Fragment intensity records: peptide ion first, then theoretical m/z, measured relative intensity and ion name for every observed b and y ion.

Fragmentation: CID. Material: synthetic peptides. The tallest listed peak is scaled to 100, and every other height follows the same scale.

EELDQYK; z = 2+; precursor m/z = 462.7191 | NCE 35
-----
* 147.113 -> 17 y1+;
* 259.092 -> 7 b2+;
* 310.176 -> 57 y2+;
* 333.676 -> 34 y5++;
* 372.177 -> 4 b3+;
* 398.198 -> 4 y6++;
* 438.235 -> 48 y3+;
* 487.203 -> 2 b4+;
* 553.262 -> 100 y4+;
* 666.346 -> 49 y5+;
* 778.325 -> 2 b6+;
* 795.388 -> 2 y6+
-----

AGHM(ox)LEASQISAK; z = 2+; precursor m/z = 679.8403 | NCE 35
-----
* 218.150 -> 2 y2+;
* 266.125 -> 8 b3+;
* 305.182 -> 6 y3+;
* 407.182 -> 3 b8++;
* 413.160 -> 8 b4+;
* 418.266 -> 6 y4+;
* 471.211 -> 2 b9++;
* 473.764 -> 1 y9++;
* 526.244 -> 8 b5+;
* 527.753 -> 3 b10++;
* 546.325 -> 3 y5+;
* 547.282 -> 3 y10++;
* 571.269 -> 4 b11++;
* 606.788 -> 6 b12++;
* 615.811 -> 100 y11++;
* 633.357 -> 12 y6+;
* 644.322 -> 15 y12++;
* 655.287 -> 11 b6+;
* 704.394 -> 16 y7+;
* 726.324 -> 7 b7+;
* 813.356 -> 3 b8+;
* 833.436 -> 21 y8+;
* 941.415 -> 5 b9+;
* 946.520 -> 22 y9+;
* 1054.499 -> 10 b10+;
* 1093.556 -> 16 y10+;
* 1141.531 -> 3 b11+;
* 1212.568 -> 4 b12+;
* 1230.615 -> 2 y11+
-----

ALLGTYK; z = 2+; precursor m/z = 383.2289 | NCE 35
-----
* 185.128 -> 34 b2+;
* 291.168 -> 4 y5++;
* 298.213 -> 8 b3+;
* 347.710 -> 1 y6++;
* 411.224 -> 1 y3+;
* 468.245 -> 25 y4+;
* 581.329 -> 100 y5+;
* 694.413 -> 1 y6+
-----

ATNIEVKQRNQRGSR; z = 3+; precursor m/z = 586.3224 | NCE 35
-----
* 173.092 -> 2 b2+;
* 175.119 -> 2 y1+;
* 238.140 -> 1 y4++;
* 287.135 -> 11 b3+;
* 302.170 -> 4 y5++;
* 319.172 -> 7 y3+;
* 359.191 -> 6 y6++;
* 400.219 -> 7 b4+;
* 437.242 -> 5 y7++;
* 475.274 -> 3 y4+;
* 501.271 -> 14 y8++;
* 520.796 -> 3 b9++;
* 529.262 -> 100 b5+;
* 565.318 -> 12 y9++;
* 577.817 -> 3 b10++;
* 603.332 -> 2 y5+;
* 614.853 -> 40 y10++;
* 628.330 -> 4 b6+;
* 641.847 -> 6 b11++;
* 679.374 -> 43 y11++;
* 717.375 -> 4 y6+;
* 719.897 -> 10 b12++;
* 735.916 -> 45 y12++;
* 748.408 -> 3 b13++;
* 756.425 -> 3 b7+;
* 791.924 -> 28 b14++;
* 792.938 -> 51 y13++;
* 843.461 -> 4 y14++;
* 884.484 -> 2 b8+;
* 1040.585 -> 3 b9+;
* 1154.628 -> 2 b10+
-----

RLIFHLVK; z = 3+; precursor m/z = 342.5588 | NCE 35
-----
* 147.113 -> 26 y1+;
* 246.181 -> 29 y2+;
* 248.666 -> 38 y4++;
* 270.192 -> 15 b2+;
* 322.200 -> 12 y5++;
* 334.206 -> 100 b5++;
* 359.265 -> 55 y3+;
* 378.742 -> 1 y6++;
* 383.277 -> 53 b3+;
* 390.748 -> 72 b6++;
* 440.282 -> 52 b7++;
* 496.324 -> 28 y4+;
* 530.345 -> 72 b4+;
* 643.393 -> 6 y5+;
* 667.404 -> 18 b5+
-----

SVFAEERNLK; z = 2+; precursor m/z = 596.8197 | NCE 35
-----
* 187.108 -> 4 b2+;
* 260.197 -> 2 y2+;
* 330.195 -> 2 y5++;
* 334.176 -> 8 b3+;
* 374.240 -> 3 y3+;
* 394.717 -> 2 y6++;
* 405.213 -> 3 b4+;
* 430.235 -> 10 y7++;
* 467.225 -> 1 b8++;
* 503.769 -> 100 y8++;
* 523.767 -> 2 b9++;
* 530.341 -> 18 y4+;
* 534.256 -> 2 b5+;
* 553.304 -> 6 y9++;
* 659.383 -> 18 y5+;
* 663.298 -> 2 b6+;
* 788.426 -> 20 y6+;
* 819.400 -> 4 b7+;
* 859.463 -> 22 y7+;
* 933.442 -> 10 b8+;
* 1006.532 -> 24 y8+;
* 1046.526 -> 18 b9+
-----

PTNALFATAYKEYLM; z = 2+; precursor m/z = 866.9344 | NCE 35
-----
* 263.142 -> 7 y2+;
* 313.151 -> 7 b3+;
* 384.188 -> 20 b4+;
* 426.206 -> 4 y3+;
* 497.272 -> 22 b5+;
* 555.248 -> 3 y4+;
* 589.814 -> 2 b11++;
* 618.802 -> 3 y10++;
* 644.340 -> 37 b6+;
* 654.335 -> 32 b12++;
* 675.344 -> 3 y11++;
* 683.343 -> 30 y5+;
* 710.863 -> 8 y12++;
* 715.377 -> 29 b7+;
* 735.867 -> 84 b13++;
* 792.409 -> 100 b14++;
* 816.425 -> 25 b8+;
* 818.408 -> 2 y14++;
* 846.407 -> 45 y6+;
* 887.462 -> 18 b9+;
* 917.444 -> 33 y7+;
* 1018.491 -> 46 y8+;
* 1050.526 -> 28 b10+;
* 1089.529 -> 50 y9+;
* 1178.620 -> 12 b11+;
* 1236.597 -> 52 y10+;
* 1307.663 -> 28 b12+;
* 1349.681 -> 12 y11+;
* 1420.718 -> 5 y12+;
* 1470.726 -> 49 b13+;
* 1534.761 -> 4 y13+;
* 1583.810 -> 8 b14+
-----

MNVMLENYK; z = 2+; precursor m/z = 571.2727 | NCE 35
-----
* 246.091 -> 40 b2+;
* 310.176 -> 3 y2+;
* 345.159 -> 40 b3+;
* 424.219 -> 15 y3+;
* 448.731 -> 8 y7++;
* 476.200 -> 9 b4+;
* 505.752 -> 4 y8++;
* 553.262 -> 96 y4+;
* 589.284 -> 10 b5+;
* 666.346 -> 52 y5+;
* 718.326 -> 8 b6+;
* 797.386 -> 100 y6+;
* 832.369 -> 2 b7+;
* 896.455 -> 66 y7+;
* 995.432 -> 3 b8+;
* 1010.498 -> 15 y8+
-----